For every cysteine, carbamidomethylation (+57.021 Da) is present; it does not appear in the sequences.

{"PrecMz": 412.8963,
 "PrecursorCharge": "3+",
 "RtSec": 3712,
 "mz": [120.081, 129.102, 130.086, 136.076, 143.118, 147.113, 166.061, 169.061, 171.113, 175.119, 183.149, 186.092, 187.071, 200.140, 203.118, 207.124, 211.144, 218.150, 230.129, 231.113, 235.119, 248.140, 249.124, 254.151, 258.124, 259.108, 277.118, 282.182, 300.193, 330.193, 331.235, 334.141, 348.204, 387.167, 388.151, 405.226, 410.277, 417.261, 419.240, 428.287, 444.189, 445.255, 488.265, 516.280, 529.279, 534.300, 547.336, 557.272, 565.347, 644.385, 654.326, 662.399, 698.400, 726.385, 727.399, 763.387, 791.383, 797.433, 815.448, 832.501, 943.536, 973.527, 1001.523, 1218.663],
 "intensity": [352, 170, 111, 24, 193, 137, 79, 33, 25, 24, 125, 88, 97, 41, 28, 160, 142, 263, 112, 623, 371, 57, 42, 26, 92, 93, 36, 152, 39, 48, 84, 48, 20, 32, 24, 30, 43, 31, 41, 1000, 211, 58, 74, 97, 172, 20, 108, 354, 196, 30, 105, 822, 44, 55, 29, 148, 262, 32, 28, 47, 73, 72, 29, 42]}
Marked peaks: y1 +K 147.113, y2 +A 218.150, y3 +L 331.235, y4 +P 428.287, y5 +H 565.347, y6 +P 662.399, y8 +GL 832.501, y1-H2O 129.102, y1-NH3 130.086, y2-H2O 200.140, y4-H2O 410.277, y9-H2O 943.536, b2-H2O 258.124, b2-NH3 259.108, b3-H2O 387.167, b3-NH3 388.151, b4-H2O 444.189, b5-H2O 557.272, b6-H2O 654.326, b7-H2O 791.383, b9-H2O 1001.523, a2 248.140, internal GL-CO 143.118, internal EG-H2O 169.061, internal GL 171.113, internal LP-CO 183.149, internal EG 187.071, internal PH-CO 207.124, internal LP 211.144, internal PH 235.119, internal FE-CO 249.124, internal FE 277.118, internal PLA 282.182, internal FEG 334.141, internal LPH 348.204, internal GLPH 405.226, internal HPLA 419.240, internal LPHP 445.255, immonium F 120.081
Likeliest peptide: QFEGLPHPLAK
Probability: 0.99
Alternatives: nothing close
Theoretical neutral mass: 1235.6663 Da | Matched intensity: 75% | Backbone bonds with an ion: 7 of 10 | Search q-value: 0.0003

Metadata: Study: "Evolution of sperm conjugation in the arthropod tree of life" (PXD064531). Protease for the digest: trypsin. Acquired on Orbitrap Fusion Lumos.